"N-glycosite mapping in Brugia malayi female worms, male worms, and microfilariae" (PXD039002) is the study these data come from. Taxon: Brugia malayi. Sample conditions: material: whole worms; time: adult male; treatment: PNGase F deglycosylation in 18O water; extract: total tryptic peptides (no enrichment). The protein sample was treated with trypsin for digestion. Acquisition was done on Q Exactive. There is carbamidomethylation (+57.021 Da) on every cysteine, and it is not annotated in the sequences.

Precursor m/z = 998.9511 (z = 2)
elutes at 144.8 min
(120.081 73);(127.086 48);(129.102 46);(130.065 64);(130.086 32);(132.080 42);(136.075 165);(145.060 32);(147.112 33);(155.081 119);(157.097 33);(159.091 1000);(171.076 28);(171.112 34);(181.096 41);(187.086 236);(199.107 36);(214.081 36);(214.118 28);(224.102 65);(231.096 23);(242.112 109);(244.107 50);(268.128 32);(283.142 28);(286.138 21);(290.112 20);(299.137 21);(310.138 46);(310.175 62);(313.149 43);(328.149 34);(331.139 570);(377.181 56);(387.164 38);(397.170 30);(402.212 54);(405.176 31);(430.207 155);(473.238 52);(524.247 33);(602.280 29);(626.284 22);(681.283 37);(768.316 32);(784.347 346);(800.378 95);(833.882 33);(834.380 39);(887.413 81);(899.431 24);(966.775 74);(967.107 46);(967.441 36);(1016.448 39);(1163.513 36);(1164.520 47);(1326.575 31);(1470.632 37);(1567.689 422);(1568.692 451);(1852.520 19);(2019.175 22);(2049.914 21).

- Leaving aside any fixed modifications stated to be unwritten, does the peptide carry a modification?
  No, nothing to report.

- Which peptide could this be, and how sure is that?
  SGWVPGSYFESPTEYYK (confident)

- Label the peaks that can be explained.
  immonium F 120.081; internal PG-CO 127.086; y1-H2O 129.102; y1-NH3 130.086; immonium Y 136.075; b2 145.060; y1 147.112; internal PG 155.081; immonium W 159.091; internal PT-CO 171.112; internal PT-H2O 181.096; internal PT 199.107; internal PGS-H2O 224.102; internal TE 231.096; internal PGS 242.112; internal GW 244.107; internal SPT-H2O 268.128; internal SPT 286.138; internal PTE-H2O 310.138; y2 310.175; internal PTE 328.149; b3 331.139; a4 402.212; internal PGSY 405.176; b4 430.207; y3 473.238; y4 602.280; internal PGSYFE 681.283; y13²⁺ 784.347; y6 800.378; y14²⁺ 833.882; b8 834.380; y7 887.413; y8 1016.448; y9 1163.513; y9 isotope 1164.520; y10 1326.575; y12 1470.632; y13 1567.689; y13 isotope 1568.692

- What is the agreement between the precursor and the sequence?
  Theoretical m/z 998.9518; mass error -0.7 ppm.

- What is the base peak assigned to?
  At m/z 159.091 the ion is immonium W, which denotes the immonium ion of tryptophan.

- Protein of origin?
  Immunoglobulin I-set domain containing protein (Bm2092, A0A4E9FFJ6), residues 116 to 132 (shared; other genes: 1).

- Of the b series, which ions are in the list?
  b2, b3, b4 and b8.